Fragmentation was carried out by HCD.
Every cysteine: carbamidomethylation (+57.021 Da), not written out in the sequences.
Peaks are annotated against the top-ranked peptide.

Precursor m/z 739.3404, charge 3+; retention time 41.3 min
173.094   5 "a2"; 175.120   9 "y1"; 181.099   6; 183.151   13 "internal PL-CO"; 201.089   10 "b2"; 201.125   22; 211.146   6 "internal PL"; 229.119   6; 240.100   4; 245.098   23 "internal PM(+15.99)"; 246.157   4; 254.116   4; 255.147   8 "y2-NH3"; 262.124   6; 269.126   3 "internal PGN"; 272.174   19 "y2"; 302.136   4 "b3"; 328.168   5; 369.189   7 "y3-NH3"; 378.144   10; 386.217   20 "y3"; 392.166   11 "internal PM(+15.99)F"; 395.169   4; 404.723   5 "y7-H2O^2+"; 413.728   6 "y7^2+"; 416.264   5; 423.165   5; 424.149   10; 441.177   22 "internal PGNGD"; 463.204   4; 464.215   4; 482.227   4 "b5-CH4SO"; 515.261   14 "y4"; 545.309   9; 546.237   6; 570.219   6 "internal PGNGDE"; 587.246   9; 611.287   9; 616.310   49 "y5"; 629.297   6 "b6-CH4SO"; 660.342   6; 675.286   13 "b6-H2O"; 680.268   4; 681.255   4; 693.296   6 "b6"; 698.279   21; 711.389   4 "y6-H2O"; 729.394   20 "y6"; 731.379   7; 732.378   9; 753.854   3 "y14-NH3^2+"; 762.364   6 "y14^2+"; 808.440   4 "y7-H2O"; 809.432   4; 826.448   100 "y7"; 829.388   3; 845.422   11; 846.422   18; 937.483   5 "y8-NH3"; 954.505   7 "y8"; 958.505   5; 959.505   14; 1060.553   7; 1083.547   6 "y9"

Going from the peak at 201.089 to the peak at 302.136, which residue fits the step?
Gap of 101.047 observed, consistent with residue mass 101.048 for threonine (T).

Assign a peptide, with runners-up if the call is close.
AETPM(+15.99)FPGNGDEQPLTENPR (confident, 99%)

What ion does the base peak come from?
Assignment for m/z 826.448: y7, i.e. the last 7 residues (PLTENPR), charge 1+.

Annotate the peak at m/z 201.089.
At m/z 201.089 the ion is b2, which denotes the first 2 residues (AE), charge 1+.

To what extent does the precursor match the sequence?
Calculated m/z 739.3357 implies an error of +6.4 ppm.

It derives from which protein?
Pro-opiomelanocortin (POMC, P01189), residues 56 to 75.